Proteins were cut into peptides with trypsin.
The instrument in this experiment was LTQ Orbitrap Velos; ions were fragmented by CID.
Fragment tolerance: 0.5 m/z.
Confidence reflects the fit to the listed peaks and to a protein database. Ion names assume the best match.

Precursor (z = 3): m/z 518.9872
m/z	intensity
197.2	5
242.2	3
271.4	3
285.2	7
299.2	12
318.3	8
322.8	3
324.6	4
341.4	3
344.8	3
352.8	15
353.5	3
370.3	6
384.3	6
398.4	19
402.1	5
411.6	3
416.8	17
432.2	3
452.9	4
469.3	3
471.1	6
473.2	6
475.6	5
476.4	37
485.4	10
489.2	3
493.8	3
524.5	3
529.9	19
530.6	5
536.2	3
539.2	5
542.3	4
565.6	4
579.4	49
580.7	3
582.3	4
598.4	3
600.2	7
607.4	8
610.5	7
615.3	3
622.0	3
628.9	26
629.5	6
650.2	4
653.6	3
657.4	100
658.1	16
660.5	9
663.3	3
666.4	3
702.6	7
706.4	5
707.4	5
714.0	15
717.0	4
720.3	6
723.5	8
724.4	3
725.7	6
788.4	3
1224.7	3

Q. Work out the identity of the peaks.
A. 352.8 (y5²⁺), 416.8 (y6²⁺ +Q), 529.9 (y8²⁺ +LL), 579.4 (y9²⁺ +V), 628.9 (y10²⁺ +V), 657.4 (y11²⁺ +G), 714.0 (y12²⁺ +I), 476.4 (y12³⁺), 242.2 (b3 +GAI), 299.2 (b4 +G), 398.4 (b5 +V), 610.5 (b7 +VL), 723.5 (b8 +L), 1224.7 (b12), 724.4 (b8 iso1)

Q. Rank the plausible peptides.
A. GAIGVVLLQYPIRR (very strong, 99%)

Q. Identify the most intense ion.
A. m/z 657.4 is labelled y11²⁺, which refers to the last 11 residues (GVVLLQYPIRR), charge 2+.